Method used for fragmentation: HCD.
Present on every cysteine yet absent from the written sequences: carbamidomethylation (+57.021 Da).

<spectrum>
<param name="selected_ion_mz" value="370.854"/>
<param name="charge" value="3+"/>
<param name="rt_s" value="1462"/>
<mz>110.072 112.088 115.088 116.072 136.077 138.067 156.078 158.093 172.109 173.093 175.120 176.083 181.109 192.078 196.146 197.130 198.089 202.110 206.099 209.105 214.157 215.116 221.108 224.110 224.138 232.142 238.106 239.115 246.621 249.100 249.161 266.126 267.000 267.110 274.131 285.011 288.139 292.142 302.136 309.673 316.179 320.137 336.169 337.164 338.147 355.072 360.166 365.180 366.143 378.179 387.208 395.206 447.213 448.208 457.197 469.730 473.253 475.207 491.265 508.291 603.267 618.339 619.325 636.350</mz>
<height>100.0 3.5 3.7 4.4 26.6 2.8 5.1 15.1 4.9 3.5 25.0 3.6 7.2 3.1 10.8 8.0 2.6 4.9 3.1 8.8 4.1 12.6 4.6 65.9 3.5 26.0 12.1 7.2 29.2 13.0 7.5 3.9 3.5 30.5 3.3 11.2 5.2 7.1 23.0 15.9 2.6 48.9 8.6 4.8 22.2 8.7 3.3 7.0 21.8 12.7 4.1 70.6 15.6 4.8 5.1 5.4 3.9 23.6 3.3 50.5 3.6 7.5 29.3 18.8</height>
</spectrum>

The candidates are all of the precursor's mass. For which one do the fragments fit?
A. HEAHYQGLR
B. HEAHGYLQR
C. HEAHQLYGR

C: HEAHQLYGR.

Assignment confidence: high
Peak identities: 110.072 imm. H | 395.206 y3 | 508.291 y4 | 320.137 b3-H2O | 267.110 b2 | 619.325 y5-NH3 | 136.077 imm. Y | 232.142 y2 | 175.120 y1 | 475.207 b4 | 302.136 b5 2+ | 338.147 b3 | 636.350 y5 | 447.213 a4 | 158.093 y1-NH3 | 249.100 b2-H2O | 378.179 y3-NH3 | 215.116 y2-NH3 | 238.106 b4 2+ | 209.105 AH internal | 239.115 a2 | 181.109 AH-CO internal | 365.180 precursor-NH3 3+ | 457.197 b4-H2O | 337.164 AHQ internal | 387.208 y6 2+ | 266.126 HQ internal | 603.267 b5 | 112.088 imm. R-NH3 | 491.265 y4-NH3